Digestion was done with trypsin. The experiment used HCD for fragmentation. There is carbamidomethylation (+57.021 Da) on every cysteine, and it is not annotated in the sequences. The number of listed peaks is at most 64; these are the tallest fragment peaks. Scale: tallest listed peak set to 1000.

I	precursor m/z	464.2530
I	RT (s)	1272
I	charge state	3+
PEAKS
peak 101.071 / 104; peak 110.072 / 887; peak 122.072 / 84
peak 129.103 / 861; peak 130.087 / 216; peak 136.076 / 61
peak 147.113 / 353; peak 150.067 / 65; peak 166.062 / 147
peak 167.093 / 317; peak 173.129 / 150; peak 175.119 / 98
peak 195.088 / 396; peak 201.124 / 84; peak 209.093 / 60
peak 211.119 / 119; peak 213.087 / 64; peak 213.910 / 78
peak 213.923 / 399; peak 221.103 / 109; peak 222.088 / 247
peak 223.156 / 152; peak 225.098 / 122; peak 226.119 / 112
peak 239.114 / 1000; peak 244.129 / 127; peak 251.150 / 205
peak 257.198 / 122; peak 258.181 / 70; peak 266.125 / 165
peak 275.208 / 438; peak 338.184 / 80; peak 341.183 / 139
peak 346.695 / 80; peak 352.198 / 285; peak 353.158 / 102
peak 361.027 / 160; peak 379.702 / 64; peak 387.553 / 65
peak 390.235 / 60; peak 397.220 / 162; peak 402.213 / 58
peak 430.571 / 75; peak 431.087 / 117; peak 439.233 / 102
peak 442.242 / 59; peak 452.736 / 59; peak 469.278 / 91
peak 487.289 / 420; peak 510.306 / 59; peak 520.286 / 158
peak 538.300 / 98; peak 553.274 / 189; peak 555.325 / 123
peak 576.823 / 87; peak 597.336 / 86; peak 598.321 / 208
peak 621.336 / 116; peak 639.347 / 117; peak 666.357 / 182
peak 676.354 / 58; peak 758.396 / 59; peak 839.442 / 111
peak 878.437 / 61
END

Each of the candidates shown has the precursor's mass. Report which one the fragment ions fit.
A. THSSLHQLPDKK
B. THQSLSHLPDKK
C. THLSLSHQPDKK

Answer: C

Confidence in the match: high
Fragment matches: b2 at 239.114; immonium H at 110.072; y1-18 at 129.103; y2 at 275.208; y4 at 487.289; y1 at 147.113; b3 at 352.198; y1-17 at 130.087; y5-17 at 598.321; int HL at 251.150; int HQ at 266.125; y9^2 at 520.286; int HL-28 at 223.156; int LS-28 at 173.129; int PDK at 341.183; int DK at 244.129; y2-18 at 257.198; int SH at 225.098; a2 at 211.119; b6 at 639.347; b6-18 at 621.336; int QP at 226.119; y7 at 839.442; b2-18 at 221.103; immonium Q at 101.071; int SHQ at 353.158; b4 at 439.233; y4-18 at 469.278; y10^2 at 576.823; y5-18 at 597.336; int LS at 201.124; int HLS at 338.184; y11^3 at 430.571; y2-17 at 258.181; int PD at 213.087; b7-18^2 at 379.702; y3 at 390.235; b8^2 at 452.736; b7-18 at 758.396